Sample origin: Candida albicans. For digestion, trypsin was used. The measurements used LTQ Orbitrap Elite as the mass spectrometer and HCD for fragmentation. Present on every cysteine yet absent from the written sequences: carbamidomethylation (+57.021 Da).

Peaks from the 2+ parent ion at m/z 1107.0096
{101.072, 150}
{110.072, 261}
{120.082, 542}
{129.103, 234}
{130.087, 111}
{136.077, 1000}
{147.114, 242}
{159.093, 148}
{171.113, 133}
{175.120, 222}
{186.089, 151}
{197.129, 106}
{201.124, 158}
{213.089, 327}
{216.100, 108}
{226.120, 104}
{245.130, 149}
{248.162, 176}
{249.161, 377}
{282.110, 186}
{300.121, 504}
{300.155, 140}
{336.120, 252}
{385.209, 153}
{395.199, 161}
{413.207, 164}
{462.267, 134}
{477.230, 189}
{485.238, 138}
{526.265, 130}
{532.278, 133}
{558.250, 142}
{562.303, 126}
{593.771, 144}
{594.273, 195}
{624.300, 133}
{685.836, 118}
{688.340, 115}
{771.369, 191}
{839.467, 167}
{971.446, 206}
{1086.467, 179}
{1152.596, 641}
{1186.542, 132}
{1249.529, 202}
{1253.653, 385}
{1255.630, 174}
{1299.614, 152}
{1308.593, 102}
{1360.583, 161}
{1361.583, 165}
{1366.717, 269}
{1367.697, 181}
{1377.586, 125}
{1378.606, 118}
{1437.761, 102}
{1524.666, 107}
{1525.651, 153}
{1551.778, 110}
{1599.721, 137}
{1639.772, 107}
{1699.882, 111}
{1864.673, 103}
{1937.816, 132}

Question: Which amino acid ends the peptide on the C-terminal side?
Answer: It is lysine (K).

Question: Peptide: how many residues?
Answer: The peptide has 18 residues.

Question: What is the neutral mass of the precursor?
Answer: 2212.005 Da, obtained as 2 × (m/z − 1.00728).

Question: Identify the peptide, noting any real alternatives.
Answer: {"YIPDSLFQYDAEFFNDTK": "firm"}

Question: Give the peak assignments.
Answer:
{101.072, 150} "immonium Q"
{110.072, 261} "?"
{120.082, 542} "immonium F"
{129.103, 234} "y1-H2O"
{130.087, 111} "y1-NH3"
{136.077, 1000} "immonium Y"
{147.114, 242} "y1"
{159.093, 148} "?"
{171.113, 133} "?"
{175.120, 222} "?"
{186.089, 151} "?"
{197.129, 106} "?"
{201.124, 158} "?"
{213.089, 327} "?"
{216.100, 108} "?"
{226.120, 104} "?"
{245.130, 149} "?"
{248.162, 176} "y2"
{249.161, 377} "a2"
{282.110, 186} "int PDS-H2O"
{300.121, 504} "int PDS"
{300.155, 140} "?"
{336.120, 252} "?"
{385.209, 153} "?"
{395.199, 161} "?"
{413.207, 164} "?"
{462.267, 134} "?"
{477.230, 189} "y4"
{485.238, 138} "?"
{526.265, 130} "?"
{532.278, 133} "?"
{558.250, 142} "b5-H2O"
{562.303, 126} "?"
{593.771, 144} "?"
{594.273, 195} "?"
{624.300, 133} "y5"
{685.836, 118} "?"
{688.340, 115} "?"
{771.369, 191} "y6"
{839.467, 167} "?"
{971.446, 206} "y8"
{1086.467, 179} "y9"
{1152.596, 641} "?"
{1186.542, 132} "?"
{1249.529, 202} "y10"
{1253.653, 385} "?"
{1255.630, 174} "?"
{1299.614, 152} "?"
{1308.593, 102} "?"
{1360.583, 161} "y11-NH3"
{1361.583, 165} "y11-NH3 iso1"
{1366.717, 269} "?"
{1367.697, 181} "?"
{1377.586, 125} "y11"
{1378.606, 118} "?"
{1437.761, 102} "?"
{1524.666, 107} "y12"
{1525.651, 153} "?"
{1551.778, 110} "?"
{1599.721, 137} "?"
{1639.772, 107} "?"
{1699.882, 111} "?"
{1864.673, 103} "?"
{1937.816, 132} "?"

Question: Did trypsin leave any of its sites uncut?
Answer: The peptide contains none.